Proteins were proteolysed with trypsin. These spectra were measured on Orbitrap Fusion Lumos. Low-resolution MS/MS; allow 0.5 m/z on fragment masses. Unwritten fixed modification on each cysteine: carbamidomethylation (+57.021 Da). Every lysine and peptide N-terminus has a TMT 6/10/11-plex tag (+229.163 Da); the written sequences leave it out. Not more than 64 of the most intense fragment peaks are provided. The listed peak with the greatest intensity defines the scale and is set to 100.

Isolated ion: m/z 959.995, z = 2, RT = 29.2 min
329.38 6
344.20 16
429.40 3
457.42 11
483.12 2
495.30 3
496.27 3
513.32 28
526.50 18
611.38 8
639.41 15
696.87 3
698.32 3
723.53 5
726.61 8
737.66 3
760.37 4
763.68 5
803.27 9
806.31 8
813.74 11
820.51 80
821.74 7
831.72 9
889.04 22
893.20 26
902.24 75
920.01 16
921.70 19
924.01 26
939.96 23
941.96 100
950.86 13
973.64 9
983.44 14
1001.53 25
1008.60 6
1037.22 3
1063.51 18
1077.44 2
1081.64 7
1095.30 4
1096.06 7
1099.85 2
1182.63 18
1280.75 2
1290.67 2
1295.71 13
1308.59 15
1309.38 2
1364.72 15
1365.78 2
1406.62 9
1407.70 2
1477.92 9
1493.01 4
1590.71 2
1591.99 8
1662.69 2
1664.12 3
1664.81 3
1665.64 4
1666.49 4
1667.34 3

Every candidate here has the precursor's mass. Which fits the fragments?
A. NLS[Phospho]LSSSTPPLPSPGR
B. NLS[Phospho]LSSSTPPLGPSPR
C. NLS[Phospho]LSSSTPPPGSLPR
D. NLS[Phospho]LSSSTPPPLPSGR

Result: A, NLS[Phospho]LSSSTPPLPSPGR. Per candidate, the matched b and y ions number 15 for A, 13 for B, 11 for C and 11 for D.

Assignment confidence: 0.99
Assigned peaks: y3 (329.38), b1 (344.20), a2 (429.40), b2 (457.42), y5-H2O (495.30), y5-NH3 (496.27), y5 (513.32), b3-H3PO4 (526.50), b4-H3PO4 (639.41), y7 (723.53), b5-H3PO4 (726.61), b5-H2O (806.31), y8 (820.51), y9 (921.70), p-H2O++ (950.86), b8-H3PO4 (1001.53), y10 (1008.60), b8-H2O (1081.64), y12 (1182.63), y13 (1295.71), y14-H3PO4 (1364.72), y14-H3PO4 M+1 (1365.78), b11 (1406.62), b11 M+1 (1407.70), y15-H3PO4 (1477.92), b13-H3PO4 (1493.01), b13 (1590.71)